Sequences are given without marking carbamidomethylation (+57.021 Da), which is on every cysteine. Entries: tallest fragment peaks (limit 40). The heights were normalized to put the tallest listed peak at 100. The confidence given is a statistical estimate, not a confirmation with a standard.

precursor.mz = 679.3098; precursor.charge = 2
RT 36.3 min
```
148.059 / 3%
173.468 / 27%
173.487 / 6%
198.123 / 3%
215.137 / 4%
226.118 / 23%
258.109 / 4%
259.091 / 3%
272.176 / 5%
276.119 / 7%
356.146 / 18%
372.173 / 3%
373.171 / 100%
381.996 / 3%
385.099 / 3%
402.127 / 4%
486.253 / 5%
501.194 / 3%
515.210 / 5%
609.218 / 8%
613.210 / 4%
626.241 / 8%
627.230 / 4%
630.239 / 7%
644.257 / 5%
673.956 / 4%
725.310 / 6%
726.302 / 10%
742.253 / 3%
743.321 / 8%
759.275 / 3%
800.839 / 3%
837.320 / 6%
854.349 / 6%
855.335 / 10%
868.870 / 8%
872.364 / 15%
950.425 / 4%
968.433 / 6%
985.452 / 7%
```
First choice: EIDNGDVEIPQE
Assignment confidence: 99%
Alternative assignments: none
Share of listed intensity explained: 72%
Source protein: 60S ribosomal protein/L12A (rpl12a, B6JZ04)
Protein's organism: Schizosaccharomyces japonicus
Precursor neutral mass: 1356.605 Da
Order taken from the database: E1-D6
Assigned peaks: {"148.059": "y1", "276.119": "y2", "373.171": "y3", "486.253": "y4", "644.257": "b6", "743.321": "b7", "872.364": "b8", "985.452": "b9", "258.109": "y2-H2O", "259.091": "y2-NH3", "356.146": "y3-NH3", "626.241": "b6-H2O", "627.230": "b6-NH3", "725.310": "b7-H2O", "726.302": "b7-NH3", "854.349": "b8-H2O", "855.335": "b8-NH3", "968.433": "b9-NH3", "215.137": "a2", "198.123": "PQ-CO internal", "226.118": "PQ internal", "402.127": "DNGD internal"}

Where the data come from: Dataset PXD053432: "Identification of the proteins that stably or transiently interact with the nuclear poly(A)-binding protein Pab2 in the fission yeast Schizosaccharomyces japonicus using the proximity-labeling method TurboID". Organism: Schizosaccharomyces japonicus. Experimental condition: material: vegetative cells; genotype: parental strain (untagged); treatment: no bait (parental control); extract: streptavidin enrichment of biotinylated proteins. Digested with trypsin. Mass spectrometer: Orbitrap Fusion. Fragmentation method: HCD.